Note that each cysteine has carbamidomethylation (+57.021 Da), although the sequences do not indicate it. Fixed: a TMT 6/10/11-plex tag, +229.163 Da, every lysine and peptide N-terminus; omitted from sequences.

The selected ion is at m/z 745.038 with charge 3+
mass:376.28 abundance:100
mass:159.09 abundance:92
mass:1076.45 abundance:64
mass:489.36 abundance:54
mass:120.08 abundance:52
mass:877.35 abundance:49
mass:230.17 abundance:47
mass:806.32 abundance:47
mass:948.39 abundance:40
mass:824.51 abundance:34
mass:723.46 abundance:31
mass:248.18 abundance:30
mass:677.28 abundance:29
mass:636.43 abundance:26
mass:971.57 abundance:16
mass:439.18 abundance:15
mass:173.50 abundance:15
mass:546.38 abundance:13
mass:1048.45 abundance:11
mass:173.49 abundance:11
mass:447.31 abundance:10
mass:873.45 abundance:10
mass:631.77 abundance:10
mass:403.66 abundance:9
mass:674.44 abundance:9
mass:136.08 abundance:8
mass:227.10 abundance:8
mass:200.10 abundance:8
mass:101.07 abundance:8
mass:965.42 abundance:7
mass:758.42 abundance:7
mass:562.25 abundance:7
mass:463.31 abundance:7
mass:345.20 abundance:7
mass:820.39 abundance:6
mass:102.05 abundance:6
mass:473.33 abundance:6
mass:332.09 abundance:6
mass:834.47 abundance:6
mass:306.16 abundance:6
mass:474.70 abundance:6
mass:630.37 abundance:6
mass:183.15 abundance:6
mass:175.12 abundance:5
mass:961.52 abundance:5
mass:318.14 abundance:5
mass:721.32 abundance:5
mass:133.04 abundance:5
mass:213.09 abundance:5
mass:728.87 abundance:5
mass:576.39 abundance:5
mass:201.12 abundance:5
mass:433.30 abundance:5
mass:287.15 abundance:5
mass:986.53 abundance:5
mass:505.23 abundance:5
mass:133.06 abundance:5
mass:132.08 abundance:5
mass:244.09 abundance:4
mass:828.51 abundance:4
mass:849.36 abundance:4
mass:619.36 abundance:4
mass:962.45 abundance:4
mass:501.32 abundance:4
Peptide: DCGDEAAQWFTSFLK (prob. 99%)
Modified residues: only the fixed ones
Formula: C95[13C]8H151N21[15N]2O30S
Theoretical neutral mass: 2232.0927 Da
Bond coverage: 14 of 14
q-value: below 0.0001
Matched peaks: 376.28 y1, 489.36 y2, 636.43 y3, 723.46 y4, 824.51 y5, 971.57 y6, 345.20 b1, 505.23 b2, 562.25 b3, 677.28 b4, 806.32 b5, 877.35 b6, 948.39 b7, 1076.45 b8, 849.36 a6, 1048.45 a8, 200.10 internal AQ, 101.07 imm. Q, 102.05 imm. E, 120.08 imm. F, 133.04 imm. C(cam), 159.09 imm. W, 230.17 cleaved tag

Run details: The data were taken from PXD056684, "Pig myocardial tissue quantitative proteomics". This sample is of Sus scrofa domesticus origin. The protease here was trypsin. The fragmentation method was HCD, and the measurements were made on Orbitrap Fusion.